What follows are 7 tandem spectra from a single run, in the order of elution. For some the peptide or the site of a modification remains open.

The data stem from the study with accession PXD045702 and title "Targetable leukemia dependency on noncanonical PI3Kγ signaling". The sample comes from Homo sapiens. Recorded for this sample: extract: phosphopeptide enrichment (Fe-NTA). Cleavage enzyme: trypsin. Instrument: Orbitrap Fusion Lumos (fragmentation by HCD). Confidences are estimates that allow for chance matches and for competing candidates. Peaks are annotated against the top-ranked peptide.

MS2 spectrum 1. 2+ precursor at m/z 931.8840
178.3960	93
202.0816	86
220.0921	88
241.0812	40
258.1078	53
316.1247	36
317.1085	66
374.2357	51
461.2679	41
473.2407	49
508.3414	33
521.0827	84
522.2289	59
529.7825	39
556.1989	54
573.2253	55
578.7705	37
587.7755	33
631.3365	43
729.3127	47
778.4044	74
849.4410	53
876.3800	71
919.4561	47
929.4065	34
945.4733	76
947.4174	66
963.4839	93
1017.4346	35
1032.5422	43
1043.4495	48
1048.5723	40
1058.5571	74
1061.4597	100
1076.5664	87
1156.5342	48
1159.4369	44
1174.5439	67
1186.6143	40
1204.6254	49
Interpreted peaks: y2 +SN = 220.0921 | b7 = 1159.4369 | y2-H2O = 202.0816 | y3-H2O = 316.1247 | y3-NH3 = 317.1085 | y5-H2O = 573.2253 | b2-H3PO4 = 461.2679 | b4-H3PO4 = 729.3127 | b5-H3PO4 = 876.3800 | b6-H3PO4 = 947.4174 | b7-H3PO4 = 1061.4597 | b8-H3PO4 = 1174.5439
Interpretation: (+304.21)-S(+79.97)STS(+79.97)FANIQENSN
Posterior probability: 0.55
Runners-up: (+304.21)-S(+79.97)ST(+79.97)SFANIQENSN (0.20); (+304.21)-SS(+79.97)TS(+79.97)FANIQENSN (0.15)
The peaks do not settle the modification site.
Measured neutral mass: 1861.753 Da

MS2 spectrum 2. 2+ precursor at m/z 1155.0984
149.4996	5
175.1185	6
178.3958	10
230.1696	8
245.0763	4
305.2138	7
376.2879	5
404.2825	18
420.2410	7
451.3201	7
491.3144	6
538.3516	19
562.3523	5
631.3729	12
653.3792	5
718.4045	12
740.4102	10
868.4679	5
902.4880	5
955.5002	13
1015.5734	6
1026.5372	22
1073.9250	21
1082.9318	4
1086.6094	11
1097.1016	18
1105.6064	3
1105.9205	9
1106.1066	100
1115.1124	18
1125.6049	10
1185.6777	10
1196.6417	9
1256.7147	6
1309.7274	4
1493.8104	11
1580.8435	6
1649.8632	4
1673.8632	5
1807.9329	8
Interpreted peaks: y1 +K(+304.21) = 451.3201 | y2 +S = 538.3516 | y3 +D = 653.3792 | y4 +S = 740.4102 | y5 +Q = 868.4679 | y6 +S = 955.5002 | y7 +A = 1026.5372 | y8 +V = 1125.6049 | y9 +A = 1196.6417 | y10 +L = 1309.7274 | y12 +PS = 1493.8104 | y13 +S = 1580.8435 | b1 +(+304.21)-V = 404.2825 | b2 +S = 491.3144 | b3 +A = 562.3523 | y14-H3PO4 = 1649.8632 | y16-H3PO4 = 1807.9329 | b4-H3PO4 = 631.3729 | b5-H3PO4 = 718.4045 | b7-H3PO4 = 902.4880 | b8-H3PO4 = 1015.5734 | b9-H3PO4 = 1086.6094 | b10-H3PO4 = 1185.6777 | b11-H3PO4 = 1256.7147 | b15-H3PO4 = 1673.8632 | a1 = 376.2879 | parent-H3PO4(2+) = 1106.1066 | whole tag = 305.2138
Interpretation: (+304.21)-VSAS(+79.97)SPSLAVASQSDSK(+304.21)
Posterior probability: 0.80
Runners-up: (+304.21)-VSASS(+79.97)PSLAVASQSDSK(+304.21) (0.15)
The peaks do not settle the modification site.
Measured neutral mass: 2308.182 Da

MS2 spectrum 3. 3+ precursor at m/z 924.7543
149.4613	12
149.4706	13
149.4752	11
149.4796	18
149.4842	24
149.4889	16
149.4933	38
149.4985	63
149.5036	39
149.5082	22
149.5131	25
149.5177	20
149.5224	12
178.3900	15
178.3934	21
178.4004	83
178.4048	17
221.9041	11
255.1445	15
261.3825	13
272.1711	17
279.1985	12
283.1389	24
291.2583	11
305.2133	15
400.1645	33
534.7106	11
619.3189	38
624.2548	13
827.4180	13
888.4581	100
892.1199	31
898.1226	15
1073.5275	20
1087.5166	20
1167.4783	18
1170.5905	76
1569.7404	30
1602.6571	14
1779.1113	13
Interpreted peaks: y2 +PR = 272.1711 | y8 = 888.4581 | y11 +PGQ = 1170.5905 | y15 = 1569.7404 | b12 = 1602.6571 | y2-NH3 = 255.1445 | b3-H3PO4 = 619.3189 | internal PGQ = 283.1389 | internal PGMN = 400.1645 | whole tag = 305.2133
Interpretation: (+304.21)-MNS(+79.97)PSQSSPGMNPGQPTSMLSPR
Posterior probability: 0.85
Runners-up: other (0.15)
Intensity explained: 36% | Cleavages seen: 4 of 22 | Measured neutral mass: 2771.241 Da | Order not fixed by the main ion series: M1-S8, P9-N12, P13-Q15, P16-S21, P22-R23

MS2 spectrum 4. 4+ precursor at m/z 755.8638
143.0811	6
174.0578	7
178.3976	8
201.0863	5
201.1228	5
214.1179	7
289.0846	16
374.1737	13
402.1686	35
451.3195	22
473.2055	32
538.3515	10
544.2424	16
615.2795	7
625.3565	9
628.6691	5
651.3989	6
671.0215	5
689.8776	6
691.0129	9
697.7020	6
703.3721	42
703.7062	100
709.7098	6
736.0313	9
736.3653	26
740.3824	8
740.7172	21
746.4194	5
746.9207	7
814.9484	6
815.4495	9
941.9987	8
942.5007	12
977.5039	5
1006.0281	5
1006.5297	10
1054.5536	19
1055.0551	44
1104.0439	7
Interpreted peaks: y1 +K(+304.21) = 451.3195 | y3 +AE = 651.3989 | y8(2+) = 625.3565 | y9(2+) +E = 689.8776 | y10(2+) +L = 746.4194 | y11(2+) +H = 814.9484 | y17(3+) = 736.0313 | b1 +(+42.01)-M = 174.0578 | b2 +D = 289.0846 | b3 +L = 402.1686 | b4 +A = 473.2055 | b5 +A = 544.2424 | b6 +A = 615.2795 | y6-NH3 = 977.5039 | y14-H3PO4(2+) = 941.9987 | y16-H3PO4(2+) = 1006.0281 | y17-H3PO4(2+) = 1054.5536 | a3 = 374.1737 | internal AAA = 214.1179 | y10(2+) 13C = 746.9207 | y11(2+) 13C = 815.4495 | y14-H3PO4(2+) 13C = 942.5007 | y16-H3PO4(2+) 13C = 1006.5297 | y17-H3PO4(2+) 13C = 1055.0551
Interpretation: (+42.01)-MDLAAAAEPGAGS(+79.97)QHLEVRDEVAEK(+304.21)
Posterior probability: 0.99
Runners-up: none found
Intensity explained: 54% | Cleavages seen: 13 of 24 | Measured neutral mass: 3019.426 Da | Order not fixed by the main ion series: A7-E8, P9-Q14, V18-V22, A23-E24

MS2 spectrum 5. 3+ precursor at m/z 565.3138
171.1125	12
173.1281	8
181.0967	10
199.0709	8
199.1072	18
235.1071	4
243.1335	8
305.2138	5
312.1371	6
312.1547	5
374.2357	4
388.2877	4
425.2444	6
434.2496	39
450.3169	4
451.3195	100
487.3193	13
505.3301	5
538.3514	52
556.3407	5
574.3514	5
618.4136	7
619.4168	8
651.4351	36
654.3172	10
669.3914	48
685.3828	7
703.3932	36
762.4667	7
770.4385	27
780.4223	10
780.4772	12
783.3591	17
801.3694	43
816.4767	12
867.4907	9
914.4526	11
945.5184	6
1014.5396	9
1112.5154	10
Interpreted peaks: y1 +K(+304.21) = 451.3195 | y3 +SL = 651.4351 | y4 +E = 780.4772 | b4 = 801.3694 | b5 +L = 914.4526 | y4-H2O = 762.4667 | b2-H3PO4 = 487.3193 | b3-H3PO4 = 574.3514 | b3-H2O = 654.3172 | b4-H3PO4 = 703.3932 | b4-H2O = 783.3591 | b5-H3PO4 = 816.4767 | b6-H3PO4 = 945.5184 | b7-H2O = 1112.5154 | internal EL = 243.1335 | whole tag = 305.2138
Interpretation: (+304.21)-S(+79.97)LSELESLK(+304.21)
Posterior probability: 0.75
Runners-up: (+304.21)-SLS(+79.97)ELESLK(+304.21) (0.25)
The peaks do not settle the modification site.
Measured neutral mass: 1692.920 Da

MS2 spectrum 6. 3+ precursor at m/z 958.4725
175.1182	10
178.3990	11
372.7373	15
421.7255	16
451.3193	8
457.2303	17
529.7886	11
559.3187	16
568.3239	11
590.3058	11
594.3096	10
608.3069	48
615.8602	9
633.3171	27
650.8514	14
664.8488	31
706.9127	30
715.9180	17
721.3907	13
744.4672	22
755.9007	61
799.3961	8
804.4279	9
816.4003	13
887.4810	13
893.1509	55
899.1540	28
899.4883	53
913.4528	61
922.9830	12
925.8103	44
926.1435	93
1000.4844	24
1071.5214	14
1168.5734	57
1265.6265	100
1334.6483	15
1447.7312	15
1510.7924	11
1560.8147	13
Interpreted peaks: y1 +R = 175.1182 | y5 = 590.3058 | y7 +PE = 816.4003 | y8 +P = 913.4528 | y8(2+) = 457.2303 | y9 +S = 1000.4844 | y10 +A = 1071.5214 | y11 +P = 1168.5734 | y12 +P = 1265.6265 | y12(2+) = 633.3171 | b4(2+) = 421.7255 | b7(2+) +PFE = 608.3069 | b8(2+) +I = 664.8488 | b9(2+) +I = 721.3907 | y13-H3PO4 = 1334.6483 | y14-H3PO4 = 1447.7312 | y15-H3PO4 = 1560.8147 | b4-H3PO4 = 744.4672 | b4-H3PO4(2+) = 372.7373 | b7-H3PO4(2+) = 559.3187 | b8-H3PO4(2+) = 615.8602 | b10-H3PO4 = 1510.7924 | b10-H3PO4(2+) = 755.9007 | b11-H3PO4(2+) = 804.4279 | parent-H3PO4(3+) = 925.8103 | parent-H3PO4(3+) 13C = 926.1435
Interpretation: (+304.21)-LTRS(+79.97)PFEIIS(+79.97)PPASPPEMVGQR
Posterior probability: 0.95
Runners-up: (+304.21)-LT(+79.97)RSPFEIIS(+79.97)PPASPPEMVGQR (0.05)
The peaks do not settle the modification site.
Intensity explained: 73% | Cleavages seen: 12 of 21 | Measured neutral mass: 2872.396 Da | Order not fixed by the main ion series: L1-S4, P5-E7, P16-E17, M18-Q21

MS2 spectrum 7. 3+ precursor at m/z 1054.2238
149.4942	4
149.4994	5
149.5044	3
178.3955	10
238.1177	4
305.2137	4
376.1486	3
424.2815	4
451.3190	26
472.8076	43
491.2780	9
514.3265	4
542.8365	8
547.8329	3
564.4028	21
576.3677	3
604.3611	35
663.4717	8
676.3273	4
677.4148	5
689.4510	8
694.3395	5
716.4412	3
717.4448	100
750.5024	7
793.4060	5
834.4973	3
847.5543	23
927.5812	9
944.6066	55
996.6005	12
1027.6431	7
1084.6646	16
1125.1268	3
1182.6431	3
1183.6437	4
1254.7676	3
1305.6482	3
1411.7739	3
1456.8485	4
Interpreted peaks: y1 +K(+304.21) = 451.3190 | y2 +L = 564.4028 | y3 +V = 663.4717 | y4 +S = 750.5024 | y5 +P = 847.5543 | y5(2+) = 424.2815 | y6 +P = 944.6066 | y6(2+) = 472.8076 | y8 +GT(+79.97) = 1182.6431 | b2 +(+304.21)-GE = 491.2780 | b3 +L = 604.3611 | b4 +I = 717.4448 | b6 +PI = 927.5812 | y7-H3PO4 = 1027.6431 | y7-H3PO4(2+) = 514.3265 | y8-H3PO4 = 1084.6646 | y8-H3PO4(2+) = 542.8365 | y10-H3PO4 = 1254.7676 | b7-H3PO4 = 996.6005 | a3 = 576.3677 | a4 = 689.4510 | whole tag = 305.2137 | y8 13C = 1183.6437
Interpretation: (+304.21)-GELIPIS(+79.97)PSTEVGGSGIGT(+79.97)PPSVLK(+304.21)
Posterior probability: 0.90
Runners-up: none found
Intensity explained: 86% | Cleavages seen: 11 of 24 | Measured neutral mass: 3159.650 Da | Order not fixed by the main ion series: G1-E2, P5-I6, S7-I17, G18-T19